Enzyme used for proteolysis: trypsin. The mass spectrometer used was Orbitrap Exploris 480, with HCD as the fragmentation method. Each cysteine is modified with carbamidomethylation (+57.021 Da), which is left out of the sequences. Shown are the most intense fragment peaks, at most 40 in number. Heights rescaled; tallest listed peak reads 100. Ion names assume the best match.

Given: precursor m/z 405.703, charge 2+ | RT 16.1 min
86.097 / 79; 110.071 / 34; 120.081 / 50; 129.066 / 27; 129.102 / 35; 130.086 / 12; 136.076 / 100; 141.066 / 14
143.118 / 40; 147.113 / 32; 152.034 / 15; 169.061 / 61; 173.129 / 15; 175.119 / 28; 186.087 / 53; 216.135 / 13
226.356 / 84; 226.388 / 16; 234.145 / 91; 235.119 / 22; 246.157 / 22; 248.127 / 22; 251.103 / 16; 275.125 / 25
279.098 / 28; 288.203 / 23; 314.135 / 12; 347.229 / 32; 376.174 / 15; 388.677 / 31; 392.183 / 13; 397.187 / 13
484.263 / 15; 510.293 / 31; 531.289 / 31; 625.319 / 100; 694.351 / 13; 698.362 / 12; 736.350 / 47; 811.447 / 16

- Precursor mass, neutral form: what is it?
  Take the m/z, subtract 1.00728, multiply what remains by 2, and you get 809.391 Da.

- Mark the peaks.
  147.113 [y1 +K], 234.145 [y2 +S], 347.229 [y3 +L], 510.293 [y4 +Y], 625.319 [y5 +D], 186.087 [b2 +GQ], 129.102 [y1-18], 130.086 [y1-17], 216.135 [y2-18], 736.350 [y6-17], 169.061 [b2-17], 397.187 [p-17^2], 251.103 [DY-28 internal], 279.098 [DY internal], 392.183 [DYL internal], 86.097 [imm L/I], 136.076 [imm Y]

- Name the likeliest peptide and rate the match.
  GQDYLSK
Confidence: 0.99
Other candidates: none

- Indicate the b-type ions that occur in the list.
  b2.

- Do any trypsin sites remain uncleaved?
  No, none.